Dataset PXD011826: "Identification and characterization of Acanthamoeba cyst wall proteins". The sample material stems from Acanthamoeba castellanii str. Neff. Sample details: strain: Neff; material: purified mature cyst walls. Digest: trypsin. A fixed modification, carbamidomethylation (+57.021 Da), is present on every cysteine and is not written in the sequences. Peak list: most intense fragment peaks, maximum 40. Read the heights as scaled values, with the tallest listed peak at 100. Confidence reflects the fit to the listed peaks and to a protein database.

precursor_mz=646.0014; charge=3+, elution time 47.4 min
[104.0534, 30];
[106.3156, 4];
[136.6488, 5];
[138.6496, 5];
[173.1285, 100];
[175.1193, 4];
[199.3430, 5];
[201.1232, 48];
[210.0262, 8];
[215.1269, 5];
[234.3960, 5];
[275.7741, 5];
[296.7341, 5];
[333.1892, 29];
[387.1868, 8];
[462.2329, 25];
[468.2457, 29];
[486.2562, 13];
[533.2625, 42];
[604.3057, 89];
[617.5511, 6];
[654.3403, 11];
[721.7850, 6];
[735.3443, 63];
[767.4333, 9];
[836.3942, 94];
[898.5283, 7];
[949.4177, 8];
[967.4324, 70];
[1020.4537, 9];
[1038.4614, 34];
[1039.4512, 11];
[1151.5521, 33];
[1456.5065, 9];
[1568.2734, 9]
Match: SLADVVSILAMTMAAEGTR
Est. probability: 99%
Chemical formula: C81H142N22O28S2; Precursor error: +0.9 ppm; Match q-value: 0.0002; Protein match: Proteasome/cyclosome repeat containing protein (ACA1_105760, L8GMH4); Measured neutral mass: 1934.982 Da; Stretches of unproven order: S1-L2, A3-D4, V6-I8, G17-T18
Peak identities: 104.0534 = Imm-M, 173.1285 = a2, 175.1193 = y1, 201.1232 = b2, 333.1892 = y3, 387.1868 = b4, 462.2329 = y4, 468.2457 = b5-H2O, 486.2562 = b5, 533.2625 = y5, 604.3057 = y6, 654.3403 = b7-H2O, 735.3443 = y7, 767.4333 = b8-H2O, 836.3942 = y8, 898.5283 = b9, 949.4177 = y9-H2O, 967.4324 = y9, 1020.4537 = y10-H2O, 1038.4614 = y10, 1151.5521 = y11